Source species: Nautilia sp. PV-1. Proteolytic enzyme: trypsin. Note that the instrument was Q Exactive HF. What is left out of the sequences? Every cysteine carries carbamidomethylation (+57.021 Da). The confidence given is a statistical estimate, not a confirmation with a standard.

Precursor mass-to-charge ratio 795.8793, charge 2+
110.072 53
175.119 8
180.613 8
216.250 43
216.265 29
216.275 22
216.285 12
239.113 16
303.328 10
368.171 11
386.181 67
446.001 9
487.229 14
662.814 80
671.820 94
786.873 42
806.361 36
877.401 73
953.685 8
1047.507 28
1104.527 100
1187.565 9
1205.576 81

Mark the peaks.
| m/z | ion |
|---|---|
| 175.119 | y1 |
| 806.361 | y7 |
| 877.401 | y8 |
| 1047.507 | y10 |
| 1104.527 | y11 |
| 1205.576 | y12 |
| 671.820 | y13^2 |
| 386.181 | b3 |
| 487.229 | b4 |
| 1187.565 | y12-H2O |
| 662.814 | y13-H2O^2 |
| 368.171 | b3-H2O |
| 786.873 | prec-H2O^2 |
| 239.113 | internal-HT |
| 110.072 | H immonium |

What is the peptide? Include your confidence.
TFHTGGIAGSTQEER, 0.99

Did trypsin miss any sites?
No.

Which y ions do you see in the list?
y1, y7, y8, y10, y11, y12 and y13.

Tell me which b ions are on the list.
b3 and b4.